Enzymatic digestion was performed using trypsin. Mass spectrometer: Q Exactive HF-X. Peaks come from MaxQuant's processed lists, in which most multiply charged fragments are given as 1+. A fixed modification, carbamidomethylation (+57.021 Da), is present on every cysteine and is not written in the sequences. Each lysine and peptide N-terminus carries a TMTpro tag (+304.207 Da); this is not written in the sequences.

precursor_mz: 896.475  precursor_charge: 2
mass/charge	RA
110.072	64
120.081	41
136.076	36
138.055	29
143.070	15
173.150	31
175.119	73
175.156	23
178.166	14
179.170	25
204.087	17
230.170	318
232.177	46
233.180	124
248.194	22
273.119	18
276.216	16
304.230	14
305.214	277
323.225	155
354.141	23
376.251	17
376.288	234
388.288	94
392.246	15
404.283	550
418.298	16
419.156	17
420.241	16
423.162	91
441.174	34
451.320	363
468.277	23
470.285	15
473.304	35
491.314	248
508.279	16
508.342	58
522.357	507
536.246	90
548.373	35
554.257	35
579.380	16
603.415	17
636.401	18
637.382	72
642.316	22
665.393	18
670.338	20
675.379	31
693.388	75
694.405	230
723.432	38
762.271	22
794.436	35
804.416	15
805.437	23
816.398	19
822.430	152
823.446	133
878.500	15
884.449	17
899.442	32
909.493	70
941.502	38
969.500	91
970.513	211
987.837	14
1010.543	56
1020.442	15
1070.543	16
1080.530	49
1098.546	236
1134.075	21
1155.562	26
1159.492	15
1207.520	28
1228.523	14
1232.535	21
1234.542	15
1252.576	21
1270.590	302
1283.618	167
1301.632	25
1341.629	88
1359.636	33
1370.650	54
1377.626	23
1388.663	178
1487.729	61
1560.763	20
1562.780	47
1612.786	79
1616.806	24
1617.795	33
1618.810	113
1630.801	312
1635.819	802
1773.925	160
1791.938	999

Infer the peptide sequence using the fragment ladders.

Precursor at m/z 896.475 and 2+, hence neutral mass 1790.935 Da.

Here is the y series, read from the C-terminus and starting from water plus a proton (19.018):
y1 451.320: +432.302 = K(+304.21)
y2 522.357: +71.037 = A
y3 637.382: +115.025 = D
y4 694.405: +57.023 = G
y5 823.446: +129.041 = E
y6 970.513: +147.067 = F
y(n) 1301.632: +331.119 = residues not identified by this step
y(n) 1388.663: +87.031 = S
Mass difference, last y ion to MH+: 403.28 = V with the terminal +304.21

b series, N-terminal residue first, counted from a proton (1.007):
b1 404.283: +403.276 = V with the terminal +304.21
b2 491.314: +87.031 = S
b(n) 693.388: +202.074 = a gap that fits A + M, or D + S (order open)
b(n) 822.430: +129.042 = E
b(n) 969.500: +147.070 = F
b(n) 1098.546: +129.046 = E
b(n) 1155.562: +57.016 = G
b(n) 1270.590: +115.028 = D
b(n) 1341.629: +71.039 = A
Last b -> MH+ - H2O (whole peptide): 432.30 = K(+304.21)

Sequence with mass gaps: VS[202.074]EFEGDAK.

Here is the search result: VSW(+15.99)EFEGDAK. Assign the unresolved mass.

- W(+15.99): calculated 202.074, observed 202.074
The whole peptide comes to 1790.934 Da, against 1790.935 measured.

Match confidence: strong
Ion assignments: 451.32 -> y1, 522.36 -> y2, 637.38 -> y3, 694.41 -> y4, 823.45 -> y5, 970.51 -> y6, 1301.63 -> y8, 1388.66 -> y9, 404.28 -> b1, 491.31 -> b2, 693.39 -> b3, 822.43 -> b4, 969.50 -> b5, 1098.55 -> b6, 1155.56 -> b7, 1270.59 -> b8, 1341.63 -> b9, 805.44 -> y5-H2O, 1283.62 -> y8-H2O, 642.32 -> y8-H2O 2+, 1370.65 -> y9-H2O, 473.30 -> b2-H2O, 675.38 -> b3-H2O, 804.42 -> b4-H2O, 1080.53 -> b6-H2O, 1252.58 -> b8-H2O, 376.29 -> a1, 665.39 -> a3, 794.44 -> a4, 941.50 -> a5, 1070.54 -> a6, 1791.94 -> precursor, 419.16 -> SW(+15.99)E internal, 120.08 -> immonium F, 305.21 -> intact tag